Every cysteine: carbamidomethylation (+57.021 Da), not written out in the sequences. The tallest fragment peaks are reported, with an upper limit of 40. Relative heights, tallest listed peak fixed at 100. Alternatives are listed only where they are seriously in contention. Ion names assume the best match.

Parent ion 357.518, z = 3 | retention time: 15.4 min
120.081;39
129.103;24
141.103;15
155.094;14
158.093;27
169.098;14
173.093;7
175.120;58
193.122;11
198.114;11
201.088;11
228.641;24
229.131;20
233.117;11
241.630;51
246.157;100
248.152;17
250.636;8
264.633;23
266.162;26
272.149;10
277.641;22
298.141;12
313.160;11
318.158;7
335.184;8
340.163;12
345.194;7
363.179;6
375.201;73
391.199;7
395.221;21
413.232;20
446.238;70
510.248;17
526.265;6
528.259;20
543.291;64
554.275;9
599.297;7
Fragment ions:
175.12	y1 +R
246.16	y2 +A
375.20	y3 +E
446.24	y4 +A
543.29	y5 +P
272.15	y5++
266.16	b2 +HK
413.23	b3 +F
528.26	b4 +D
264.63	b4++
313.16	b5++ +P
158.09	y1-NH3
229.13	y2-NH3
526.27	y5-NH3
248.15	b2-H2O
395.22	b3-H2O
198.11	b3-H2O++
510.25	b4-H2O
340.16	b6-NH3++
141.10	int(PA-CO)
169.10	int(PA)
173.09	int(AE-CO)
201.09	int(AE)
298.14	int(PAE)
391.20	int(KFD)
120.08	Imm-F
ID: HKFDPAEAR, 0.99
Mods: none
Formula: C47H71N15O14
Calculated monoisotopic mass: 1069.5305 Da
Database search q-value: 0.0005
Source protein: Hydroxylamine oxidoreductase (hao, Q1PX48)
Residues: 241-249
Measured neutral mass: 1069.532 Da
Order not shown by the fragments: H1-K2

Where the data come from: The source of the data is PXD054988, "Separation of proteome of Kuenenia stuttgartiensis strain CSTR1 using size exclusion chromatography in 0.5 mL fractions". organism=Candidatus Kuenenia stuttgartensis. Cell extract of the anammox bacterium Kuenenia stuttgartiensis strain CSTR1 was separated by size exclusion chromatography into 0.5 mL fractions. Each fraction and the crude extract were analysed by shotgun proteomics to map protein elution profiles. Recorded for this sample: run type: fraction series; strain: CSTR1; material: cell extract; extract: size exclusion fraction F17 (0.5 mL); fraction: F17. Digestion of the proteins employed trypsin. Instrument: Orbitrap Fusion, HCD.